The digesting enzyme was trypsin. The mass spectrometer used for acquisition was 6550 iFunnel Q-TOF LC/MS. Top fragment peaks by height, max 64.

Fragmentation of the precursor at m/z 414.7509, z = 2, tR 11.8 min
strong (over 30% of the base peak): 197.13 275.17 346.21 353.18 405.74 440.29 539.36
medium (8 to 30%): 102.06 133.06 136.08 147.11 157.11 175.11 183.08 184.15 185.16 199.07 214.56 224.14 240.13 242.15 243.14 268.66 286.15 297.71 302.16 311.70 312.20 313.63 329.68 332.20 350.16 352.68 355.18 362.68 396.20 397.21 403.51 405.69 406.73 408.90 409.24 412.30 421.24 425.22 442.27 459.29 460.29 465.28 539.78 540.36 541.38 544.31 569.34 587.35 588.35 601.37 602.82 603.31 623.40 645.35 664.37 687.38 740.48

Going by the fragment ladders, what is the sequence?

The precursor at m/z 414.7509 with charge 2+ has a neutral mass of 827.487 Da.

With water plus a proton (19.018) as the starting point, the y ladder from the C-terminus reads:
y1 147.11: +128.09 = K
y2 275.17: +128.06 = Q
y3 346.21: +71.04 = A
y4 459.29: +113.08 = L/I
y5 587.35: +128.06 = Q
From the final y ion to the whole peptide (MH+): 241.14 = a gap, perhaps L/I + Q

Combined: <241.14>QLAQK. These steps give only the mass of each gap. Each L may be isoleucine.

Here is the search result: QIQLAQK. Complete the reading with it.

Gap 241.14 -> QI (241.143)
Calculated mass 827.487 Da; observed 827.487 Da.

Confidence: 98%
Peak annotations:
precursor-H2O(2+) 405.74
b3-NH3 353.18
y3 346.21
y2 275.17
y5 587.35
y4 459.29
b2 242.15
b4-H2O 465.28
y1 147.11
y4-NH3 442.27
b2-H2O 224.14
b6-H2O 664.37